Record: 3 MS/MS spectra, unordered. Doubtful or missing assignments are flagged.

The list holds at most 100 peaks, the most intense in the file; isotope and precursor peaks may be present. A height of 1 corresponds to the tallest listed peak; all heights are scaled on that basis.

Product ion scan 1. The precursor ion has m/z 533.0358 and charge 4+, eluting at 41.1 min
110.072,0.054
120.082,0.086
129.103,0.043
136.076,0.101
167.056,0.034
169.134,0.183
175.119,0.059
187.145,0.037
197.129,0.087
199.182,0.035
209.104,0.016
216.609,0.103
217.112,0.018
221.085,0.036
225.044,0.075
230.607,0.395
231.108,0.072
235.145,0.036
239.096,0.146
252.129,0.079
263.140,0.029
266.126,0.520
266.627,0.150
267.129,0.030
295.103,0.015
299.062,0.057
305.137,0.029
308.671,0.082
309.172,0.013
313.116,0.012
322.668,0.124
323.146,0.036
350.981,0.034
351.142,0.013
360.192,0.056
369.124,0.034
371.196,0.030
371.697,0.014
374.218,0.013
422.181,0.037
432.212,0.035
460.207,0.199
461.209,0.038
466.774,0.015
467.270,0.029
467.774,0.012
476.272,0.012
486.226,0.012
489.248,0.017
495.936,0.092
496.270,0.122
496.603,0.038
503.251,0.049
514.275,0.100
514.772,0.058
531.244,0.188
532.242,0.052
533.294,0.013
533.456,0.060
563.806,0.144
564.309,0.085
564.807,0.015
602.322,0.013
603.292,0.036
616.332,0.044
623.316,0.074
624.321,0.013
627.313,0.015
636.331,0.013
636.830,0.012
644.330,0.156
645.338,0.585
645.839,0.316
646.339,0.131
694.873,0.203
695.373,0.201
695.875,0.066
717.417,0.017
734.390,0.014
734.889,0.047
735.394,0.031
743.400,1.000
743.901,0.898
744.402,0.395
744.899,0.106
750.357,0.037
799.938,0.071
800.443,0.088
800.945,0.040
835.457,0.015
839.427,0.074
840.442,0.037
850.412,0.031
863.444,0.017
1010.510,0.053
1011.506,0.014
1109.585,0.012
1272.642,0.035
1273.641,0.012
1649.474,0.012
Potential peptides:
1) HANHALPVYVFTRPTYSR, almost certain
Peak annotations:
imm(H)	110.072
imm(F)	120.082
imm(Y)	136.076
internal PV-CO	169.134
y1+	175.119
internal PV	197.129
b2+	209.104
b4++	230.607
b4++ isotope	231.108
internal VY-CO	235.145
internal VY	263.140
b5++	266.126
b5++ isotope	266.627
b5++ 2nd isotope	267.129
b3-H2O+	305.137
b6++	322.668
b3+	323.146
internal PVY	360.192
b7++	371.196
b7++ isotope	371.697
a4+	432.212
b4+	460.207
b4+ isotope	461.209
y12+++	495.936
y12+++ isotope	496.270
y12+++ 2nd isotope	496.603
a5+	503.251
y8++	514.275
y8++ isotope	514.772
b5+	531.244
y9++	563.806
y9++ isotope	564.309
y9++ 2nd isotope	564.807
a6+	616.332
y5+	623.316
y5+ isotope	624.321
y10-H2O++	636.331
y10-H2O++ isotope	636.830
b6+	644.330
y10++	645.338
y10++ isotope	645.839
y10++ 2nd isotope	646.339
y11++	694.873
y11++ isotope	695.373
y11++ 2nd isotope	695.875
y12-H2O++	734.390
y12-NH3++	734.889
y12-NH3++ isotope	735.394
y12++	743.400
y12++ isotope	743.901
y12++ 2nd isotope	744.402
y12++ 3rd isotope	744.899
y13++	799.938
y13++ isotope	800.443
y13++ 2nd isotope	800.945
y14++	835.457
y7-NH3+	863.444
y8-NH3+	1010.510
y8-NH3+ isotope	1011.506
y9-NH3+	1109.585
y10-NH3+	1272.642
y10-NH3+ isotope	1273.641

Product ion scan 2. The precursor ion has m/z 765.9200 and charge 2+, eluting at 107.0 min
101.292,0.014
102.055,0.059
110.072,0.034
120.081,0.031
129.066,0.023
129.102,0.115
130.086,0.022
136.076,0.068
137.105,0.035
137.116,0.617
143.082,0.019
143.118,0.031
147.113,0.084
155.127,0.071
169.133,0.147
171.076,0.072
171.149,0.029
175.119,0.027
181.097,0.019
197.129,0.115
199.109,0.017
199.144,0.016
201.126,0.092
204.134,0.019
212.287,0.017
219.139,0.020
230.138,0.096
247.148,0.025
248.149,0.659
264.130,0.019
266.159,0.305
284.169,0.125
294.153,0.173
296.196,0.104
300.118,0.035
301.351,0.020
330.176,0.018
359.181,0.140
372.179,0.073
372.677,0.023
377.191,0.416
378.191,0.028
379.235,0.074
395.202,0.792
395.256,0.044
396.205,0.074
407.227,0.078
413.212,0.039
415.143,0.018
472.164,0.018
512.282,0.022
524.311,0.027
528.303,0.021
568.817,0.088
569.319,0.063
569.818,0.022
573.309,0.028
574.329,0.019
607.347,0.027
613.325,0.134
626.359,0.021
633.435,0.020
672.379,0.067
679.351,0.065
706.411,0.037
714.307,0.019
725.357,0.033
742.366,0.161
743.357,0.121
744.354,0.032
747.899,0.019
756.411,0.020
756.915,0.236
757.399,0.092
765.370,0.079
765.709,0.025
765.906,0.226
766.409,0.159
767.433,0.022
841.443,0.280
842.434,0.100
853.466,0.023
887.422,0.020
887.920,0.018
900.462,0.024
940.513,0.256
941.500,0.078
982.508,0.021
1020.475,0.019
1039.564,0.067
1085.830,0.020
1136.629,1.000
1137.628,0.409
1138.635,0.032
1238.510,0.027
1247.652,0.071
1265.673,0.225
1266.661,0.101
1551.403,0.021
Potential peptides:
1) QHQ[+0.9840]VLASSRKFTK, less likely
Peak annotations:
imm(H)	110.072
imm(F)	120.081
y1-H2O+	129.102
y1-NH3+	130.086
y1+	147.113
b10++	568.817
b10++ isotope	569.319
b10++ 2nd isotope	569.818
parent-H2O++	756.915
parent-NH3++	757.399
b10+	1136.629
b10+ isotope	1137.628
b10+ 2nd isotope	1138.635
b11-H2O+	1265.673
b11-NH3+	1266.661

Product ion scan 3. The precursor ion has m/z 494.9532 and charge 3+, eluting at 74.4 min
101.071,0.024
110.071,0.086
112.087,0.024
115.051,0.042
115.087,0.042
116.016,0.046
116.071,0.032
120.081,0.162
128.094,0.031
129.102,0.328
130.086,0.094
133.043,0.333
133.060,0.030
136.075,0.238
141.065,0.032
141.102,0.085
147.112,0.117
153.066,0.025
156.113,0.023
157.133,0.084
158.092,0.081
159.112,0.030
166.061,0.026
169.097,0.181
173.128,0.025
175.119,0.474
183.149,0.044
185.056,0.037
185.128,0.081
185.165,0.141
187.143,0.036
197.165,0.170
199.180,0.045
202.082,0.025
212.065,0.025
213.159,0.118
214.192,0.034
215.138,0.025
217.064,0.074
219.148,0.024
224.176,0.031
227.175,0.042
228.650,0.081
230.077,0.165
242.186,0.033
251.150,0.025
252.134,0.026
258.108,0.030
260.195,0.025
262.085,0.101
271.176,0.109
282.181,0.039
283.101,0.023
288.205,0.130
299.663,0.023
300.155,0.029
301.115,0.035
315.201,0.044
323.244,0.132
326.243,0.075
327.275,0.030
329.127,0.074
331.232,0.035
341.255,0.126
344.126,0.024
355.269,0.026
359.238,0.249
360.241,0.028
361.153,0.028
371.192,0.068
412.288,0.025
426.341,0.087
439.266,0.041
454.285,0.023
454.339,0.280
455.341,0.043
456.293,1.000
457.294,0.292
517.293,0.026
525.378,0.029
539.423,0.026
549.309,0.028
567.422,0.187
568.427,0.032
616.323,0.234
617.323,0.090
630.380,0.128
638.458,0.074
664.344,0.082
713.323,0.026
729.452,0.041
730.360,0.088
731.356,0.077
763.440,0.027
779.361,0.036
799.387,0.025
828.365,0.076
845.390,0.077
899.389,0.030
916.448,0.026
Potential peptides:
1) KLVILAN[+0.9840]NC[+57.0215]PALR, highly likely
2) KLVILANN[+0.9840]C[+57.0215]PALR, less likely
The site of the modification is ambiguous.
Peak annotations for the first candidate:
imm(R-NH3)	112.087
imm(C(cam))	133.043
internal PA-CO	141.102
internal LA-CO	157.133
y1-NH3+	158.092
internal PA	169.097
y1+	175.119
internal LA	185.128
internal LV-CO	185.165
internal IL-CO	199.180
internal N[+0.9840]N-CO	202.082
internal LV	213.159
a2+	214.192
b2-H2O+	224.176
internal IL	227.175
y4++	228.650
internal N[+0.9840]N	230.077
b2+	242.186
y2-NH3+	271.176
internal PAL	282.181
y2+	288.205
y5-NH3++	300.155
internal AN[+0.9840]N	301.115
b3-H2O+	323.244
internal LVI	326.243
internal C[+57.0215]PA	329.127
b3+	341.255
y3+	359.238
y3+ isotope	360.241
a4+	426.341
y4-NH3+	439.266
b4+	454.339
b4+ isotope	455.341
y4+	456.293
y4+ isotope	457.294
b5+	567.422
b5+ isotope	568.427
y5+	616.323
y5+ isotope	617.323
b6+	638.458
y6+	730.360
y7-NH3+	828.365
y7+	845.390

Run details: The sample derives from Homo sapiens. Peptide fragmentation: HCD.